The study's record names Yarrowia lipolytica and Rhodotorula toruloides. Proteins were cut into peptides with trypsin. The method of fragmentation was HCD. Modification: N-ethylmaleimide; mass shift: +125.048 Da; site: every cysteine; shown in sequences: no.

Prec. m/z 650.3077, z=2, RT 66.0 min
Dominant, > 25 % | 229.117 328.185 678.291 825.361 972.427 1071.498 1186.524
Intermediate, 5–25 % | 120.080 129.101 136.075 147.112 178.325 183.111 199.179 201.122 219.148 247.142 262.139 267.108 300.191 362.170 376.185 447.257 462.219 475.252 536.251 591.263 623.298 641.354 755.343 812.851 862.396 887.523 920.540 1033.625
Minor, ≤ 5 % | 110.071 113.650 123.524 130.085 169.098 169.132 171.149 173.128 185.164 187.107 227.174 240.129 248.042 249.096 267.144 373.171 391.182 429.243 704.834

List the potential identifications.
#1 LDVFFSEAEDK 99%

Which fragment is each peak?
120.080 F immonium | 129.101 y1-H2O | 130.085 y1-NH3 | 147.112 y1 | 201.122 a2 | 219.148 int(VF-CO) | 229.117 b2 | 247.142 int(VF) | 262.139 y2 | 300.191 a3 | 328.185 b3 | 362.170 int(DVF) | 373.171 y3-H2O | 391.182 y3 | 447.257 a4 | 462.219 y4 | 475.252 b4 | 536.251 y9^2+ | 591.263 y5 | 678.291 y6 | 825.361 y7 | 972.427 y8 | 1071.498 y9 | 1186.524 y10

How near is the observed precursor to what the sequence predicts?
The calculated value is m/z 650.3088, and the resulting error is -1.7 ppm.

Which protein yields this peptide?
Tubulin beta chain (RHTO0S_06e07888g, A0A061AWI8, Rhodotorula toruloides), residues 48 to 58; it is shared, with other genes numbering 2.

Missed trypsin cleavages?
No missed sites.